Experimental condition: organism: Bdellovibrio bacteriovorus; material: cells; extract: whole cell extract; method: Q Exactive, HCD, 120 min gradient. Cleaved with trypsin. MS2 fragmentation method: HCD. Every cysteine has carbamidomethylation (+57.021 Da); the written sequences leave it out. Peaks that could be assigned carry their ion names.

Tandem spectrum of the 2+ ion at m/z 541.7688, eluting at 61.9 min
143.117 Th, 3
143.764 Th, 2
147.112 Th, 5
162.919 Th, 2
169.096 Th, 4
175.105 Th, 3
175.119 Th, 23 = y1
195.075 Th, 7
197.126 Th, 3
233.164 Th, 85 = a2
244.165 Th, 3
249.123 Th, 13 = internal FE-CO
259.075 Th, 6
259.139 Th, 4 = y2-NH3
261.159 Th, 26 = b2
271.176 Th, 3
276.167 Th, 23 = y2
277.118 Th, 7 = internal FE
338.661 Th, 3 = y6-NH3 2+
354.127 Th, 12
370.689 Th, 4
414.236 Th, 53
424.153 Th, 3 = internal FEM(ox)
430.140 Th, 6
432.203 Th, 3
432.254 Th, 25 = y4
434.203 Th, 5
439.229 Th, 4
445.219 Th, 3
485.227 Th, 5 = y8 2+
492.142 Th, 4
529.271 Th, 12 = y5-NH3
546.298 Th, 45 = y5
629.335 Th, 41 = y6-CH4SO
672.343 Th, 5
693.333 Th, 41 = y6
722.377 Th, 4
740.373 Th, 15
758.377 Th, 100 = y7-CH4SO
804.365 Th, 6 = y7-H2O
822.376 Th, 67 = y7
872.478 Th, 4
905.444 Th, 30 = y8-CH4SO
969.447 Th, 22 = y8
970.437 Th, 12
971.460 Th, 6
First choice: LFEM(ox)NGVTR [0.99]
Modifications: oxidation on M4 | Molecular formula: C46H75N13O15S | Error: +0.4 ppm | Backbone bonds with an ion: 7 of 8 | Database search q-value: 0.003 | Source protein: Large ribosomal subunit protein uL16 (rplP, Q6MJ21) | Protein positions: 103-111 | Protein's organism: Bdellovibrio bacteriovorus | Measured neutral mass: 1081.523 Da | Termini: one end was not made by the enzyme | Order not fixed by the main ion series: G6-V7